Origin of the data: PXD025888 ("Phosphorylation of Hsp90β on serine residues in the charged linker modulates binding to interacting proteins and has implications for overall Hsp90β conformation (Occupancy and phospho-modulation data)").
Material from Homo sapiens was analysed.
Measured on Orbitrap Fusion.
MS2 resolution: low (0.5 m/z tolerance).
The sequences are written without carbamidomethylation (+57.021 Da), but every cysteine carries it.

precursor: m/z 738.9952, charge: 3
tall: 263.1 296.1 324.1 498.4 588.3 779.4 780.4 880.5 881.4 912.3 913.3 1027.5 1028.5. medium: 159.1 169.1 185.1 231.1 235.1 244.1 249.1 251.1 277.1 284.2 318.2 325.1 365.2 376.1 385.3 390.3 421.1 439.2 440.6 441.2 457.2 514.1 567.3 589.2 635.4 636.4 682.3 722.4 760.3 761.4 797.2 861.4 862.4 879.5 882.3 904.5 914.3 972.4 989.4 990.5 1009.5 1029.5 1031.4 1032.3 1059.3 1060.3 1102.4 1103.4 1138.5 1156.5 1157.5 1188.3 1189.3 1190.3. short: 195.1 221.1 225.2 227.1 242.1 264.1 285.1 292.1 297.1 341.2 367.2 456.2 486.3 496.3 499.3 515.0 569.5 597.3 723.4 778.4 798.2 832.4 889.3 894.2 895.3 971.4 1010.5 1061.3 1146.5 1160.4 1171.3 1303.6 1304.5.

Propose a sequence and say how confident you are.
HWDQDDDFEFTGSHLTVR(+10)
Assignment confidence: 99%
Lower-ranked matches: n/a

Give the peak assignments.
159.1,imm W
185.1,y1
284.2,y2
296.1,a2
318.2,y5²⁺
324.1,b2
367.2,y3-H2O
385.3,y3
390.3,y7²⁺ or b6-H2O²⁺
421.1,b3-H2O
439.2,b3
498.4,y4
499.3,y4 M+1
567.3,b4
635.4,y5
636.4,y5 M+1
682.3,b5
722.4,y6
723.4,y6 M+1
779.4,y7
780.4,y7 M+1
797.2,b6
880.5,y8
881.4,y8 M+1
894.2,b7-H2O
912.3,b7
913.3,b7 M+1
1027.5,y9
1028.5,y9 M+1
1059.3,b8
1060.3,b8 M+1
1156.5,y10
1157.5,y10 M+1
1160.4,a9
1188.3,b9
1303.6,y11

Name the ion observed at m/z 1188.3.
That peak, m/z 1188.3, is b9: the first 9 residues (HWDQDDDFE), charge 1+.

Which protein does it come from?
Lysine-specific histone demethylase 1A (KDM1A, O60341), residues 551 to 568.

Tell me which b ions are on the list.
b2, b3, b4, b5, b6, b7, b8 and b9.